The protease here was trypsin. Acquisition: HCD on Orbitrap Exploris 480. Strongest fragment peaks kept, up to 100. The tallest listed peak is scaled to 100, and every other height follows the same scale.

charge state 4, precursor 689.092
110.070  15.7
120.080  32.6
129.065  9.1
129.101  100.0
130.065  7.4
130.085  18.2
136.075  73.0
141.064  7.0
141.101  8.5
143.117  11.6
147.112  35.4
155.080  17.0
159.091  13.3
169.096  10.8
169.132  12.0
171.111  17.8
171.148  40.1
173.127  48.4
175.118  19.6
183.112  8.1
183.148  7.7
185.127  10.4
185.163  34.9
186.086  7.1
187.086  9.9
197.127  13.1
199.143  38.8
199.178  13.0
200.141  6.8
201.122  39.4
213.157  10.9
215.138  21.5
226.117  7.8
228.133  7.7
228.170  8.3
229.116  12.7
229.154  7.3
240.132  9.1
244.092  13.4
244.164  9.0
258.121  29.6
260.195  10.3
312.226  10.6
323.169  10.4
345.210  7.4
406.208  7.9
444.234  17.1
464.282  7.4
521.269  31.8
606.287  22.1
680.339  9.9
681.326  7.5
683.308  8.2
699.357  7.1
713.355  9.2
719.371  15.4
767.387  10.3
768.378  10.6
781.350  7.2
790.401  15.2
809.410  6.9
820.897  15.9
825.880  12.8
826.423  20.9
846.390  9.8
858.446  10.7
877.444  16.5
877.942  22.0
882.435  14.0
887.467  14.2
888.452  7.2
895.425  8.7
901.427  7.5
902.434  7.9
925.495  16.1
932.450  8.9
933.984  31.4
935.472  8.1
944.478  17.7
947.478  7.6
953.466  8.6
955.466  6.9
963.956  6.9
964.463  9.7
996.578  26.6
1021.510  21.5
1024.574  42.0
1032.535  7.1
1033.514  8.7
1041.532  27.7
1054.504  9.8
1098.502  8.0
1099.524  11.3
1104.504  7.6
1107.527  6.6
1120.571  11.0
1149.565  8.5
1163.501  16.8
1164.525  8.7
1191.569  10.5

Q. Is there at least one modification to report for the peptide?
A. No.

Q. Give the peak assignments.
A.
- 147.112: y1 +K
- 260.195: y2 +L
- 464.282: y4 +GF
- 767.387: y7 +STD
- 953.466: y8 +W
- 1054.504: y9 +T
- 1191.569: y10 +H
- 768.378: y13++ +TDK
- 825.880: y14++ +D
- 882.435: y15++ +I
- 963.956: y16++ +Y
- 228.170: b2 +VK
- 699.357: b7
- 129.101: y1-H2O
- 130.085: y1-NH3
- 809.410: b8-H2O
- 228.133: int. VGA
- 244.092: int. GAD
- 110.070: Imm-H
- 120.080: Imm-F
- 136.075: Imm-Y
- 159.091: Imm-W
- 964.463: y16++ M+1

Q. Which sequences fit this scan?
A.
#1 VKEVGADQYIDTDKHTWSTDGFLK, probability 99%

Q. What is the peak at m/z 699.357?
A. That's b7 at m/z 699.357, in other words the first 7 residues (VKEVGAD), charge 1+.

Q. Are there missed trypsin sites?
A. 2 (after K2 and K14).

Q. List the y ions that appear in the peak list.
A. y1, y2, y4, y7, y8, y9, y10, y13, y14, y15 and y16.